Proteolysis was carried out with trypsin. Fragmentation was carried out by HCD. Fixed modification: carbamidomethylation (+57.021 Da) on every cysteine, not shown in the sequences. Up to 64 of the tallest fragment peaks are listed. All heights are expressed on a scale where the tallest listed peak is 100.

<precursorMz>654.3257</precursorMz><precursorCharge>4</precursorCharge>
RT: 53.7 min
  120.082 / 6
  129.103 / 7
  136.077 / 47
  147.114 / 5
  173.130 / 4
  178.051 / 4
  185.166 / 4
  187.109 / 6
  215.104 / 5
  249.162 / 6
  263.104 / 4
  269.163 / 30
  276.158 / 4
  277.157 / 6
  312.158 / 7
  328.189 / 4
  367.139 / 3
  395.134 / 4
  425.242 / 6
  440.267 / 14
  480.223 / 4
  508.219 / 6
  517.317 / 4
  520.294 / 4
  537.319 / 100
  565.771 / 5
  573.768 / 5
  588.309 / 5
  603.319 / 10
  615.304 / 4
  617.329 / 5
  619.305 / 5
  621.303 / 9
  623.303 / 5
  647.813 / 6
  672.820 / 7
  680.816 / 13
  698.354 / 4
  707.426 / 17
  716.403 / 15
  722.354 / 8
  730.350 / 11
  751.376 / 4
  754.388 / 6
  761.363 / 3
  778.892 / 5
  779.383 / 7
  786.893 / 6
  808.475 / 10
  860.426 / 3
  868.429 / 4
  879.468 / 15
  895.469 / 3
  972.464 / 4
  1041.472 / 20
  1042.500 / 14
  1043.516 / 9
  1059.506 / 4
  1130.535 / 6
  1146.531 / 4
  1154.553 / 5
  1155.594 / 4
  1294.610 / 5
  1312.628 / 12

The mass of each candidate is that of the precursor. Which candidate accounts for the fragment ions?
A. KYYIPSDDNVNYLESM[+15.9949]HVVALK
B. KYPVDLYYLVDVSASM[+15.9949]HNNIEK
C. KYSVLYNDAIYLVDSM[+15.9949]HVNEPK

Chosen: B (KYPVDLYYLVDVSASM[+15.9949]HNNIEK).

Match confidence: 90%
Ions assigned: [(129.103, "y1-H2O"), (136.077, "imm(Y)"), (147.114, "y1"), (276.158, "y2"), (312.158, "int PVD"), (328.189, "int VDL"), (425.242, "int PVDL"), (573.768, "y10++"), (588.309, "int PVDLY"), (603.319, "b5"), (617.329, "y5"), (623.303, "y11++"), (680.816, "y12++"), (698.354, "y13-CH4SO++"), (716.403, "b6"), (730.350, "y13++"), (751.376, "int PVDLYY"), (754.388, "y6"), (786.893, "y14++"), (868.429, "y15++"), (879.468, "b7"), (1059.506, "y9"), (1146.531, "y10")]